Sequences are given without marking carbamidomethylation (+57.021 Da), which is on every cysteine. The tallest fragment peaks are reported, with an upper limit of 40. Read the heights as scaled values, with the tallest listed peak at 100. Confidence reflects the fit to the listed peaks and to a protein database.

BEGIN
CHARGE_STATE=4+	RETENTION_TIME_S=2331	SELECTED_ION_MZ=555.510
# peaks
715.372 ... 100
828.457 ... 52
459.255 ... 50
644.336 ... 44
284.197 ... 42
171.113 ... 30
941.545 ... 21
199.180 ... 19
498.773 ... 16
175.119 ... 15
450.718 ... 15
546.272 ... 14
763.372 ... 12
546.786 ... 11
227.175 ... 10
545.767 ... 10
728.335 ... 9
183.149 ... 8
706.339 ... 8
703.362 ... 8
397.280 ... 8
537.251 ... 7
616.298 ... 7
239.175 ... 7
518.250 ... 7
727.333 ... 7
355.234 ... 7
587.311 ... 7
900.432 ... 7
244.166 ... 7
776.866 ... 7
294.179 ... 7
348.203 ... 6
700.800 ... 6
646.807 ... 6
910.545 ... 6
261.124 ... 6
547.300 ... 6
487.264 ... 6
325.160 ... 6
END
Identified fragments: 294.179 (y2), 325.160 (y5²⁺), 700.800 (b13²⁺), 706.339 (y6), 900.432 (y16²⁺)
Proposed sequence: ASFNH(ox)FDKDHGGALGPEEFK, probability 0.20; ASFNHFDKDH(ox)GGALGPEEFK, probability 0.20; another sequence or form, probability 0.60
Localization is not certain.

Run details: The sample was obtained from Mus musculus. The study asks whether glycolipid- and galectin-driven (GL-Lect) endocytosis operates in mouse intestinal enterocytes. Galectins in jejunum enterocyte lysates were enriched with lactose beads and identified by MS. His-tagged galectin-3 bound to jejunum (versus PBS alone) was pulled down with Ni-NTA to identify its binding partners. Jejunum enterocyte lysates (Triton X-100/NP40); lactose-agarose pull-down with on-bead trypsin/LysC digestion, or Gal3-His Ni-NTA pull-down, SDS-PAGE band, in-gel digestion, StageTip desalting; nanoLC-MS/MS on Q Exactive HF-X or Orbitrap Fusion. Proteins were proteolysed with trypsin. MS/MS fragmentation: HCD.